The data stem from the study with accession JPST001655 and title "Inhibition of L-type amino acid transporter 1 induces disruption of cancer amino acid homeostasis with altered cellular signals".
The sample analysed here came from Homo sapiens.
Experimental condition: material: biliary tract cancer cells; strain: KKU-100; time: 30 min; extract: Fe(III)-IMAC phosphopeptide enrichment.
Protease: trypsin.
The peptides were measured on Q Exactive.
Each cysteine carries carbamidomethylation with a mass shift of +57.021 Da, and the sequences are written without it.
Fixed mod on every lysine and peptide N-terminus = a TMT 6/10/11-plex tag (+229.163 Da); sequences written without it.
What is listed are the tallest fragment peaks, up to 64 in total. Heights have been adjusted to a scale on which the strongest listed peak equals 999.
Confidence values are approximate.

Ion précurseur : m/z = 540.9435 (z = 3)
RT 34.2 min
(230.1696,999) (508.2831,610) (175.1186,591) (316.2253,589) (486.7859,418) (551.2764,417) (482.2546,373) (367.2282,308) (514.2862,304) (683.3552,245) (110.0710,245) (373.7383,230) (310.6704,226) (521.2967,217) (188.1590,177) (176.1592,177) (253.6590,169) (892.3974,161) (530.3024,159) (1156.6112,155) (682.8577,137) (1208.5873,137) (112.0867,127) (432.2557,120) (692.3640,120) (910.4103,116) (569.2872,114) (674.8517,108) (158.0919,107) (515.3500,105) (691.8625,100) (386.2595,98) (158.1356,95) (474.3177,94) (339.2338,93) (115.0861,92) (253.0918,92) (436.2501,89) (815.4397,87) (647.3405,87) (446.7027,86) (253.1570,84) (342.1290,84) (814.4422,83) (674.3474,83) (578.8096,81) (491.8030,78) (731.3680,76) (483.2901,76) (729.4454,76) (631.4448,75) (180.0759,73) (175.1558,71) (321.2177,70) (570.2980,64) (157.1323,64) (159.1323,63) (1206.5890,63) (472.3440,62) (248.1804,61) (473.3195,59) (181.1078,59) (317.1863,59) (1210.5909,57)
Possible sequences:
  HDS[+79.9663]PEDVKR	99%
Molecular formula: C60[13C]8H112N17[15N]2O24P
Calculated monoisotopic mass: 1619.8074 Da
Explained intensity: 58%
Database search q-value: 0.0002
Protein: Stress-induced-phosphoprotein 1 (STIP1, P31948)
Position in protein: 479-487
Measured neutral mass: 1619.809 Da
Identified fragments: {"imm H": 110.0710, "imm R-NH3": 112.0867, "y1-NH3+": 158.0919, "y1+": 175.1186, "cleaved tag": 230.1696, "y3++": 316.2253, "a1+": 339.2338, "internal PED": 342.1290, "b1+": 367.2282, "y4++": 373.7383, "b6-H3PO4++": 446.7027, "b2+": 482.2546, "y6++": 486.7859, "precursor-H3PO4+++": 508.2831, "y2-NH3+": 515.3500, "y7-H3PO4++": 521.2967, "b3-H3PO4+": 551.2764, "y8-H3PO4++": 578.8096, "y3+": 631.4448, "y4-NH3+": 729.4454, "b6-H3PO4+": 892.3974, "y8-H3PO4+": 1156.6112}